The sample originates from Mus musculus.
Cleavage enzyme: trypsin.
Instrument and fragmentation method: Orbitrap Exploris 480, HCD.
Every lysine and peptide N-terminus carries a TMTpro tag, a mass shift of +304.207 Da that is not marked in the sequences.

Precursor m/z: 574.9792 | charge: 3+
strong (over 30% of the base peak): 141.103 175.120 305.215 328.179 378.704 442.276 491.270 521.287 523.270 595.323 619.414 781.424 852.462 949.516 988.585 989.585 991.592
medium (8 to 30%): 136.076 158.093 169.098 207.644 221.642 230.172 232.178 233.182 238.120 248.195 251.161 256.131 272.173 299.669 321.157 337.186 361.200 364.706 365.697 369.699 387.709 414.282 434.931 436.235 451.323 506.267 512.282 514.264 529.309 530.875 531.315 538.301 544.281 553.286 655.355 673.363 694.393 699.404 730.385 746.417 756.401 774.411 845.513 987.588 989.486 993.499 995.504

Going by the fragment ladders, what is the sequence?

The precursor ion at m/z 574.9792 carries charge 3+, so its neutral mass is 1721.916 Da.

y ladder, read from the C-terminal end, beginning with water plus a proton (19.018):
y1 175.120: +156.102 = R
y ion 538.301: +363.181 = an unassigned stretch
y ion 595.323: +57.022 = G
y ion 694.393: +99.070 = V
y ion 781.424: +87.031 = S
y ion 852.462: +71.038 = A
y ion 949.516: +97.054 = P
Between the last y ion and the whole peptide (MH+): 773.41 = an unassigned stretch

The b ions, taken from the N-terminus, build up from a proton (1.007):
b1 442.276: +441.269 = H with the terminal +304.21
b2 529.309: +87.033 = S
b4 673.363: +144.054 = a gap, perhaps G + S
b5 774.411: +101.048 = T

Result: HS[144.054 Da]TPASVG[363.181 Da]R, incomplete where a mass is shown.

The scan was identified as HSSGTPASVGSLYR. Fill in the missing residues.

144.054 = SG (calculated 144.053)
363.181 = SLY (calculated 363.179)
Calculated mass 1721.902 Da; observed 1721.916 Da.

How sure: 0.99
Explained peaks: imm Y (136.076), int. PA-CO (141.103), y1-NH3 (158.093), int. PA (169.098), y1 (175.120), b1²⁺ (221.642), int. GTP-H2O (238.120), int. GTP (256.131), b3-H2O²⁺ (299.669), cleaved tag (305.215), y2-NH3 (321.157), b4-H2O²⁺ (328.179), b4²⁺ (337.186), b5-H2O²⁺ (378.704), b5²⁺ (387.709), a1 (414.282), b6²⁺ (436.235), b1 (442.276), b8-H2O²⁺ (506.267), b2 (529.309), y4 (538.301), y5 (595.323), b4-H2O (655.355), b4 (673.363), y6 (694.393), a5 (746.417), b5-H2O (756.401), b5 (774.411), y7 (781.424), y8 (852.462), y9 (949.516)